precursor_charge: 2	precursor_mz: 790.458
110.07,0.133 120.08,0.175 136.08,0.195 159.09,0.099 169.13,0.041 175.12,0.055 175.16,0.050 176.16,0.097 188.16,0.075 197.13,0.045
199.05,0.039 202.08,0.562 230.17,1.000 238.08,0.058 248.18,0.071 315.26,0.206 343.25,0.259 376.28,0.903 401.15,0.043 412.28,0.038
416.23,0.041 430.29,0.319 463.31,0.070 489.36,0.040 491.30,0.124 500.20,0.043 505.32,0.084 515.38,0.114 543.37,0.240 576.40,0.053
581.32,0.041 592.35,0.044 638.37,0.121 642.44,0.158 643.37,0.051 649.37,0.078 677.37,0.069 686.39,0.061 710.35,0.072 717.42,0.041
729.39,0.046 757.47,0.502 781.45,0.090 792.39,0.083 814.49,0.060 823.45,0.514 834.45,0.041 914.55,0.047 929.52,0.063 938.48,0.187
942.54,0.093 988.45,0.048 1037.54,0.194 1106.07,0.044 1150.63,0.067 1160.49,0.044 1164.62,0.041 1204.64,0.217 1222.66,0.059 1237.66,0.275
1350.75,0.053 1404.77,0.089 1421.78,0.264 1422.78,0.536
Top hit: [TMT6plex]-LSIVDGQFDK[TMT6plex] - firm, 99%
PTMs: a TMT 6/10/11-plex tag on the N-terminus and a TMT 6/10/11-plex tag on K10
Monoisotopic mass: 1578.9023 Da
Share of listed intensity explained: 61%
Neutral mass: 1578.901 Da
Order taken from the database: none
Annotation:
230.17	whole tag
376.28	y1
823.45	y5
757.47	b5
430.29	b2
1237.66	y9
343.25	b1
543.37	b3
1204.64	b9
315.26	a1
1037.54	y7
938.48	y6
120.08	imm. F
642.44	b4
491.30	y2
638.37	y3
515.38	a3
942.54	b7
781.45	precursor-H2O++
1150.63	y8
814.49	b6
914.55	a7
412.28	b2-H2O

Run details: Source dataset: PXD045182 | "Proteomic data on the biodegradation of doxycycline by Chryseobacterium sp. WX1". Biological source: Chryseobacterium sp. P567. Sample details: strain: WX1; material: cells; time: 24 h; medium: doxycycline degradation medium. Digestion protease: trypsin. Setup: Orbitrap Exploris 480, HCD.